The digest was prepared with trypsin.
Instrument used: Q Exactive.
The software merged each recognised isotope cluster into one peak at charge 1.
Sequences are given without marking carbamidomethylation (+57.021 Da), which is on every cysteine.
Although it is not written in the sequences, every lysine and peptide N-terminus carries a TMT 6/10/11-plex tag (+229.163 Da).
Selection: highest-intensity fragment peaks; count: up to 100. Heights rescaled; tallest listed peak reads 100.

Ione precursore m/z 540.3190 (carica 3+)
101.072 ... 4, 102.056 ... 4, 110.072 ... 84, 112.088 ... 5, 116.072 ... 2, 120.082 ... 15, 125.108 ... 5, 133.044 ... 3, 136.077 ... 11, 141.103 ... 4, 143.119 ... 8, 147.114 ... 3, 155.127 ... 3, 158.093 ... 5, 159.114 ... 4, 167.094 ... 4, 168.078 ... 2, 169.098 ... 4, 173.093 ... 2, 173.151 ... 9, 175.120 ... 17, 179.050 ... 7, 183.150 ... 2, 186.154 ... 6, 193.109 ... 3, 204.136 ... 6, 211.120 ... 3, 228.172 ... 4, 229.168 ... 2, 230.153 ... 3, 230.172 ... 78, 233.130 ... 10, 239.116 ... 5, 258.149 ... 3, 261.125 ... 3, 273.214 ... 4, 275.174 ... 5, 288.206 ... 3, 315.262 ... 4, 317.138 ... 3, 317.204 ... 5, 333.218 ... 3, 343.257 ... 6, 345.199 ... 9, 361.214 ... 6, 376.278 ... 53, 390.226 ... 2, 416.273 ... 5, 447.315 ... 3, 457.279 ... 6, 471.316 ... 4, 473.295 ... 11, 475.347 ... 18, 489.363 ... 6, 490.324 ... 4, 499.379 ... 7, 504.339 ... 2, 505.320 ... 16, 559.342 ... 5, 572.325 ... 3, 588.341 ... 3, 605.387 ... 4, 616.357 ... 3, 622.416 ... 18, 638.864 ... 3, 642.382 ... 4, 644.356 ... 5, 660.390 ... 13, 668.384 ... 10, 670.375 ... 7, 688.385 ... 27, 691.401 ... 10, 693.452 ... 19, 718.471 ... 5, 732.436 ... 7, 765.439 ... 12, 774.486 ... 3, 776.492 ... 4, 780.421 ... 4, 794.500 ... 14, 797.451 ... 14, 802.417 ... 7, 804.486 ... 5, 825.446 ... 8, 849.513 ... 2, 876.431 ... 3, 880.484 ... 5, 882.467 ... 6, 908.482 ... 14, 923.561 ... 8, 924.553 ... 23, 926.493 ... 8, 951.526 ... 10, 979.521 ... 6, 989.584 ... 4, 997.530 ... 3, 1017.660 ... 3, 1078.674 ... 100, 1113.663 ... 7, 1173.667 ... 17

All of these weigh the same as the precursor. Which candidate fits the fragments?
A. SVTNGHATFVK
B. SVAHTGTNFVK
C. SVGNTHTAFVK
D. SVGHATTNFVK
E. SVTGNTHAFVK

C
Per candidate, the matched b and y ions number 9 for A, 6 for B, 12 for C, 7 for D and 9 for E.

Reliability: good
Peaks accounted for: 110.07 -> imm H | 230.17 -> intact tag | 376.28 -> y1 | 688.39 -> b5 | 693.45 -> y4 | 475.35 -> y2 | 622.42 -> y3 | 120.08 -> imm F | 908.48 -> b7-H2O | 794.50 -> y5 | 797.45 -> a6 | 660.39 -> a5 | 473.30 -> b3 | 926.49 -> b7 | 825.45 -> b6 | 670.38 -> b5-H2O | 979.52 -> b8-H2O | 457.28 -> y6-H2O++ | 317.20 -> b1 | 416.27 -> b2 | 605.39 -> y3-NH3 | 776.49 -> y5-H2O | 997.53 -> b8